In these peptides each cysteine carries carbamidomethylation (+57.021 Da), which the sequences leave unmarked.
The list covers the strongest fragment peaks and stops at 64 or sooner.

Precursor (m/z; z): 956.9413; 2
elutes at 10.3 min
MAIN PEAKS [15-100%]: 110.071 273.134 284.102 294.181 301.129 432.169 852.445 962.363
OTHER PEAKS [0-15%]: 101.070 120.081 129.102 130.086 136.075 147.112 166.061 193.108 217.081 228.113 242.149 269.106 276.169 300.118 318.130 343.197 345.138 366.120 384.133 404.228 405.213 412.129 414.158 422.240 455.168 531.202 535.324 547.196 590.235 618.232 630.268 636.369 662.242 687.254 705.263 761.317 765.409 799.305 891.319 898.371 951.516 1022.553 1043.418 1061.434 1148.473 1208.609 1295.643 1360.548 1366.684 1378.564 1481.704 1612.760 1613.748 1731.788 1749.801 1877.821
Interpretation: YHMDASGEAVSETLQFK
Assignment confidence: 99%
Mods: none
Monoisotopic mass: 1911.8673 Da
Mass error: +0.4 ppm
Matched intensity: 84%
Bonds covered: 15 of 16
Precursor neutral mass: 1911.868 Da
Stretches of unproven order: G7-E8
Peaks accounted for: y1 147.112 | y2 294.181 | y3 422.240 | y4 535.324 | y5 636.369 | y6 765.409 | y7 852.445 | y8 951.516 | y9 1022.553 | y11 1208.609 | y12 1295.643 | y13 1366.684 | y14 1481.704 | y15 1612.760 | y16 1749.801 | b2 301.129 | b3 432.169 | b4 547.196 | b5 618.232 | b6 705.263 | b8 891.319 | b9 962.363 | b10 1061.434 | b11 1148.473 | b13 1378.564 | y1-H2O 129.102 | y1-NH3 130.086 | y2-H2O 276.169 | y3-H2O 404.228 | y3-NH3 405.213 | y16-H2O 1731.788 | b3-H2O 414.158 | b6-H2O 687.254 | b10-H2O 1043.418 | b13-H2O 1360.548 | a2 273.134 | a5 590.235 | internal SE 217.081 | internal LQ 242.149 | internal HM 269.106 | internal SET-H2O 300.118 | internal SET 318.130 | internal TLQ 343.197 | internal ASGE 345.138 | internal HMD 384.133 | internal HMDA 455.168 | immonium Q 101.070 | immonium H 110.071 | immonium F 120.081 | immonium Y 136.075

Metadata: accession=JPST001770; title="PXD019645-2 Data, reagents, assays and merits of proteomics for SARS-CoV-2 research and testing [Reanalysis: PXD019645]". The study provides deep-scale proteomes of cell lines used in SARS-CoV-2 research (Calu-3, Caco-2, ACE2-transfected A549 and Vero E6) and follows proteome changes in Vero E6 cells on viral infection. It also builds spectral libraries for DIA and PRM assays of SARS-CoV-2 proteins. The protein sample was treated with trypsin for digestion. What were the spectra measured on? Orbitrap Fusion Lumos.